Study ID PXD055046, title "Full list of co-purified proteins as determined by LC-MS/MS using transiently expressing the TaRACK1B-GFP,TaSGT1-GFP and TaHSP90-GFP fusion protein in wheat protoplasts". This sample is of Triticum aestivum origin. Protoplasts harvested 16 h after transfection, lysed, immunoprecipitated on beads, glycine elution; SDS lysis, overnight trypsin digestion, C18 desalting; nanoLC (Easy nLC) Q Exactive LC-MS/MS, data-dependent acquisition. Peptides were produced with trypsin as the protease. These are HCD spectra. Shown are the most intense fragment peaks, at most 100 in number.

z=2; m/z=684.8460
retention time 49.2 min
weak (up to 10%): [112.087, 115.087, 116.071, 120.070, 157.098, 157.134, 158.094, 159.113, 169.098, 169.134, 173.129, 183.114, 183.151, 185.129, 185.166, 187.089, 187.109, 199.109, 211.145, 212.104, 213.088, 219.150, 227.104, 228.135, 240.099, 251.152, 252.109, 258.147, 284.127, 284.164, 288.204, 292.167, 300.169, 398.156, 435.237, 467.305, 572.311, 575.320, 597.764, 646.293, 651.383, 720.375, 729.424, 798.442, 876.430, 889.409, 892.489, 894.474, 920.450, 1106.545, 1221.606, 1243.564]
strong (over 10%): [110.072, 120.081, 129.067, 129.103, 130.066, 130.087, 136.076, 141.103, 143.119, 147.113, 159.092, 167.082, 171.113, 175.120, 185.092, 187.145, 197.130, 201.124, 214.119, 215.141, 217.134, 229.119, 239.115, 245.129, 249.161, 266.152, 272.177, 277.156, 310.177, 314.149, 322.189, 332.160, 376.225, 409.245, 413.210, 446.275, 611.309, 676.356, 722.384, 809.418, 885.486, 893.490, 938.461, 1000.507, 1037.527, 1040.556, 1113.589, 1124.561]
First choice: FPSVESFETAVR
P(correct): 0.99
Modified residues: none | Explained intensity: 32% | Cleavages seen: 9 of 11 | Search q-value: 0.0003 | Neutral mass: 1367.677 Da
Ions assigned: 112.087 is imm R-NH3, 120.081 is imm F, 158.094 is y1-NH3, 175.120 is y1, 217.134 is a2, 245.129 is b2, 314.149 is b3-H2O, 332.160 is b3, 446.275 is y4, 575.320 is y5, 611.309 is y11(2+), 722.384 is y6, 809.418 is y7, 920.450 is y8-H2O, 938.461 is y8, 1037.527 is y9, 1106.545 is y10-H2O, 1124.561 is y10, 1221.606 is y11